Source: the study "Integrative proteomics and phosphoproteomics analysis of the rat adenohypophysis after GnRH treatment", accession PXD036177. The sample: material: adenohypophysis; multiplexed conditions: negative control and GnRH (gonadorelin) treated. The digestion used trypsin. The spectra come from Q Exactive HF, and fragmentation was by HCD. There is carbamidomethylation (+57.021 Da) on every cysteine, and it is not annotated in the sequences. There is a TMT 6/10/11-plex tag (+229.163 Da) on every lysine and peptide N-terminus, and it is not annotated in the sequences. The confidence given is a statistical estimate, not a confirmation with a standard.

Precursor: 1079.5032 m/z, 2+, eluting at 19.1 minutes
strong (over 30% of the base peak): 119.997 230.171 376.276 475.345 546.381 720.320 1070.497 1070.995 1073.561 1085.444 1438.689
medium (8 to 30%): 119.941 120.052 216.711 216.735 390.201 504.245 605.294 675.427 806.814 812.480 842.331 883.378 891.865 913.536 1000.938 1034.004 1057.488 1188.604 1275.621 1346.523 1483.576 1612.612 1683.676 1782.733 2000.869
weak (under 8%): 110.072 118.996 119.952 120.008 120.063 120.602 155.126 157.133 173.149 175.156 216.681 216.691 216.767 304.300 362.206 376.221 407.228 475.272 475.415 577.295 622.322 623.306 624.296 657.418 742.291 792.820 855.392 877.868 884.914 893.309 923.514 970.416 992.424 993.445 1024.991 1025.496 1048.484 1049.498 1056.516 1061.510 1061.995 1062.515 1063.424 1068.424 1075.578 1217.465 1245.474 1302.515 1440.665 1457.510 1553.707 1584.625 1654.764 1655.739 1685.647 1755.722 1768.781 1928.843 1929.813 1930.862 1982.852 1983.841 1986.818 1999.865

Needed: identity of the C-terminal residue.
K = lysine.

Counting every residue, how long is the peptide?
14 residues in total.

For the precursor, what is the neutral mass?
Evaluating 2 × (m/z − 1.00728) gives 2156.992 Da.

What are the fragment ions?
y1 (376.276), y2 (475.345), y3 (546.381), y4 (675.427), y5 (812.480), y6 (913.536), y7 (1073.561), y8 (1188.604), y9 (1275.621), y10 (1438.689), y11 (1553.707), y12 (1654.764), y13 (1768.781), y13^2 (884.914), b1 (390.201), b2 (504.245), b3 (605.294), b4 (720.320), b5 (883.378), b6 (970.416), b7 (1085.444), b8 (1245.474), b9 (1346.523), b10 (1483.576), b10^2 (742.291), b11 (1612.612), b11^2 (806.814), b12 (1683.676), b12^2 (842.331), b13 (1782.733), b13^2 (891.865), y4-H2O (657.418), b7-NH3 (1068.424), a1 (362.206), a3 (577.295), a5 (855.392), a11 (1584.625), precursor-H2O^2 (1070.497), precursor-NH3^2 (1070.995), H immonium (110.072), intact tag (230.171)

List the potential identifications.
CNTDYSDCTHEAVK (firm, 99%)

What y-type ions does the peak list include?
y1, y2, y3, y4, y5, y6, y7, y8, y9, y10, y11, y12 and y13.

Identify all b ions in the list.
b1, b2, b3, b4, b5, b6, b7, b8, b9, b10, b11, b12 and b13.

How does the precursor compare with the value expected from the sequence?
The calculated m/z is 1079.5009, so the error is +2.1 ppm.

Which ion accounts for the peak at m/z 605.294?
The ion b3 gives the peak at m/z 605.294; it corresponds to the first 3 residues (CNT), charge 1+.